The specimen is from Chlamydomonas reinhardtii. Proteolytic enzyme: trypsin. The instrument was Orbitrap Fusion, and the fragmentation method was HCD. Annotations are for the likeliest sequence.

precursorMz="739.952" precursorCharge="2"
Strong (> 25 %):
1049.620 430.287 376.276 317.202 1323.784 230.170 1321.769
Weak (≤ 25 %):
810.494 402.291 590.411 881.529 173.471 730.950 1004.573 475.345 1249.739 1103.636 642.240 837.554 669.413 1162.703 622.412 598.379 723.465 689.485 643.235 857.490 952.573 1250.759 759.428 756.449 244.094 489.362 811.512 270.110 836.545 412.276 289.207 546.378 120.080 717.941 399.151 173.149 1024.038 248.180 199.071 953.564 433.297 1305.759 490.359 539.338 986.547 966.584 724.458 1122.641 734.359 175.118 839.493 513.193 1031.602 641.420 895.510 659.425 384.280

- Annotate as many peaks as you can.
  120.080: imm(F), 230.170: cleaved tag, 289.207: a(1), 317.202: b(1), 376.276: y(1), 402.291: a(2), 412.276: b(2)-H2O, 430.287: b(2), 475.345: y(2), 598.379: b(4), 622.412: y(3), 641.420: a(5), 669.413: b(5), 723.465: y(4), 730.950: parent-H2O(2+), 756.449: b(6), 810.494: y(5), 839.493: b(7)-H2O, 857.490: b(7), 881.529: y(6), 952.573: y(7), 986.547: b(8)-H2O, 1004.573: b(8), 1031.602: y(8)-H2O, 1049.620: y(8), 1103.636: b(9), 1162.703: y(9)

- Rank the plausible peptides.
  #1 [+229.1629]-SLPAASTFVK[+229.1629]: firm

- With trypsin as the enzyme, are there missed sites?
  None.

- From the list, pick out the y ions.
  y1, y2, y3, y4, y5, y6, y7, y8 and y9.

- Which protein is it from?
  Uncharacterized protein (CHLRE_09g392867v5, A0A2K3DCH9), residues 1046 to 1055 (not unique: other genes encoding it, 1).